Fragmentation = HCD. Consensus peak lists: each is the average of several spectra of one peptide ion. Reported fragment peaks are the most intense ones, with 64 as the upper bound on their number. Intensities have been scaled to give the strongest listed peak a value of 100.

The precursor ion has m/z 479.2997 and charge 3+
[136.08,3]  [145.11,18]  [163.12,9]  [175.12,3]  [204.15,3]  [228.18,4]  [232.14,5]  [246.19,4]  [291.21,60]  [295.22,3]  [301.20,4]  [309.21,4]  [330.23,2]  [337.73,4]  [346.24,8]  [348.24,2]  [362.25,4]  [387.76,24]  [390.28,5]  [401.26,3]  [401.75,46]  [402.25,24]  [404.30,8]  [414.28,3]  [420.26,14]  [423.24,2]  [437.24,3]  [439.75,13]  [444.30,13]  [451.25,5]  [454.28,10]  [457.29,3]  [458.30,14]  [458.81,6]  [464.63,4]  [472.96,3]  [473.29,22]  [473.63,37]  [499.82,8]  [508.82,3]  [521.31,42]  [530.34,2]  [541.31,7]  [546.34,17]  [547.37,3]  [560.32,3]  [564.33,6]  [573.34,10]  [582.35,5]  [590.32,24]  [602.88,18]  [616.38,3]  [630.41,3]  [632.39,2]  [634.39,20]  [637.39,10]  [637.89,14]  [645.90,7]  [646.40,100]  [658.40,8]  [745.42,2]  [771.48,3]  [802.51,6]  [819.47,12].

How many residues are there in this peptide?
Number of residues: 9.

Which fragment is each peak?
{"intact tag": 145.11, "a1": 204.15, "b1": 232.14, "y1": 291.21, "b3^2": 309.21, "internal K[iTRAQ4plex]G": 330.23, "b4^2": 337.73, "b5^2": 401.75, "y2-H2O": 402.25, "y2": 420.26, "b6^2": 458.30, "b6^2 M+1": 458.81, "prec-H2O^3": 473.29, "prec-NH3^3": 473.63, "b7-H2O^2": 499.82, "b7^2": 508.82, "y3": 521.31, "y7^2": 546.34, "b8-H2O^2": 564.33, "b8^2": 573.34, "y8^2": 602.88, "y4-H2O": 616.38, "y4": 634.39, "y5-NH3": 745.42, "b5": 802.51, "y6": 819.47}

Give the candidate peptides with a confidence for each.
[iTRAQ4plex]-SLK[iTRAQ4plex]GQLTEK[iTRAQ4plex]
P(correct): 0.99
Other candidates: none in contention

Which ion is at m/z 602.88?
The peak at m/z 602.88 is the ion y8^2, which here means the last 8 residues (LKGQLTEK), charge 2+.

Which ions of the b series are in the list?
b1, b3, b4, b5, b6, b7 and b8.